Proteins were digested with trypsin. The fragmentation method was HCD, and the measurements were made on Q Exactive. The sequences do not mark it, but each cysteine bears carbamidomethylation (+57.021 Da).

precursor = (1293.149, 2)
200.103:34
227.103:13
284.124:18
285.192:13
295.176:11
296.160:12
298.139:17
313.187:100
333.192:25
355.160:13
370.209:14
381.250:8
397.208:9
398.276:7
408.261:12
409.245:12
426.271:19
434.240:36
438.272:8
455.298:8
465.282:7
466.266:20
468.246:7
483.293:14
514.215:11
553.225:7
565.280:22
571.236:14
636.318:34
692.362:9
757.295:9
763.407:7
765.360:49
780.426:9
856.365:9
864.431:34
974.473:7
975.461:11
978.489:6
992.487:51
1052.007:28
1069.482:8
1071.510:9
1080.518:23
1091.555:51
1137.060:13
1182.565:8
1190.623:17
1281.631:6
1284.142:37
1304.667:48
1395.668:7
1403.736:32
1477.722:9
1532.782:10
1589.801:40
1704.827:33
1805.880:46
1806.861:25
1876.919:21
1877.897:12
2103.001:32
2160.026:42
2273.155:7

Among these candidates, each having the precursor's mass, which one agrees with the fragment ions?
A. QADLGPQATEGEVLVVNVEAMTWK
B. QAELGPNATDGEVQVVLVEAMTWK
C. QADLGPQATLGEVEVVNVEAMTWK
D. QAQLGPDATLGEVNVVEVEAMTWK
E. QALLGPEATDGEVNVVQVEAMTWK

E, that is, QALLGPEATDGEVNVVQVEAMTWK.

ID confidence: near certain
Peak identities: 200.103 is b2 | 227.103 is internal-PE | 284.124 is internal-GPE | 285.192 is a3 | 295.176 is b3-H2O | 296.160 is b3-NH3 | 298.139 is internal-PEA | 313.187 is b3 | 333.192 is y2 | 355.160 is internal-GPEA | 381.250 is internal-LLGP | 397.208 is internal-LGPE | 398.276 is a4 | 408.261 is b4-H2O | 409.245 is b4-NH3 | 426.271 is b4 | 434.240 is y3 | 455.298 is a5 | 465.282 is b5-H2O | 466.266 is b5-NH3 | 483.293 is b5 | 514.215 is internal-PEATD | 565.280 is y4 | 571.236 is internal-PEATDG | 636.318 is y5 | 692.362 is b7-NH3 | 765.360 is y6 | 780.426 is b8 | 864.431 is y7 | 974.473 is y8-H2O | 975.461 is y8-NH3 | 978.489 is b10-H2O | 992.487 is y8 | 1052.007 is y19 2+ | 1071.510 is y20-H2O 2+ | 1080.518 is y20 2+ | 1091.555 is y9 | 1137.060 is y21 2+ | 1182.565 is b12 | 1190.623 is y10 | 1281.631 is b13 | 1284.142 is p-H2O 2+ | 1304.667 is y11 | 1395.668 is b14 | 1403.736 is y12 | 1477.722 is b15-NH3 | 1532.782 is y13 | 1589.801 is y14 | 1704.827 is y15 | 1805.880 is y16 | 1876.919 is y17 | 2103.001 is y19 | 2160.026 is y20